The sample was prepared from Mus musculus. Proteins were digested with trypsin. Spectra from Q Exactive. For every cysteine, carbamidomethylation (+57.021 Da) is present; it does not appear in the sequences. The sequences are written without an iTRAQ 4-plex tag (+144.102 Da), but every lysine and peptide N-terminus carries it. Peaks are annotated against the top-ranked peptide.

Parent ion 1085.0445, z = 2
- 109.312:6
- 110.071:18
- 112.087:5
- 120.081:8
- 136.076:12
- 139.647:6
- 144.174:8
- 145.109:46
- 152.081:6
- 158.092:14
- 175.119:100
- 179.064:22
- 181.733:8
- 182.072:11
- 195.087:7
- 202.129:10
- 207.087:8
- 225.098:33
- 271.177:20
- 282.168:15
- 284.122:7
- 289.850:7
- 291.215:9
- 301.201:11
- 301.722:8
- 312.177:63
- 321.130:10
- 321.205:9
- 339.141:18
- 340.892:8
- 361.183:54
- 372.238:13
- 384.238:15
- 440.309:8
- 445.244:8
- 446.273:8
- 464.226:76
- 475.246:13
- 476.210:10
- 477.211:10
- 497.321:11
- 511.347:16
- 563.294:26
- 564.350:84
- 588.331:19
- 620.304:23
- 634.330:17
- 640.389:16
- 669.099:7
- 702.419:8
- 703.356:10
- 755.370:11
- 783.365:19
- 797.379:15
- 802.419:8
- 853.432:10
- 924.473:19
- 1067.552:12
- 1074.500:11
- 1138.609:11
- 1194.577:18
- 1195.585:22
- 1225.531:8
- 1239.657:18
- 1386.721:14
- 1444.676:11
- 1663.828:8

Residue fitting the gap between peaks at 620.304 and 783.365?
The gap comes to 163.061. The residue that fits is tyrosine (Y), residue mass 163.063.

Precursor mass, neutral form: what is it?
Neutral mass = 2 × (m/z − 1.00728) = 2168.074 Da.

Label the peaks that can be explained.
| m/z | ion |
|---|---|
| 110.071 | immonium H |
| 112.087 | immonium R-NH3 |
| 120.081 | immonium F |
| 136.076 | immonium Y |
| 145.109 | intact tag |
| 158.092 | y1-NH3 |
| 175.119 | y1 |
| 271.177 | y2-NH3 |
| 282.168 | b1 |
| 321.130 | int SHN-H2O |
| 339.141 | int SHN |
| 564.350 | y4 |
| 620.304 | b4 |
| 755.370 | a5 |
| 783.365 | b5 |
| 924.473 | y8 |
| 1138.609 | y10 |
| 1239.657 | y11 |
| 1386.721 | y12 |
| 1663.828 | y14 |

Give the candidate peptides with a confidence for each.
HSHNYFTTLASSDYLLR (confident, 99%)

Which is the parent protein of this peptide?
Ppnx protein (4930519F16Rik, Q8K3S1), residues 282 to 298.

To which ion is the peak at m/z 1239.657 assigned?
The peak at m/z 1239.657 is assigned to y11, which represents the last 11 residues (TTLASSDYLLR), charge 1+.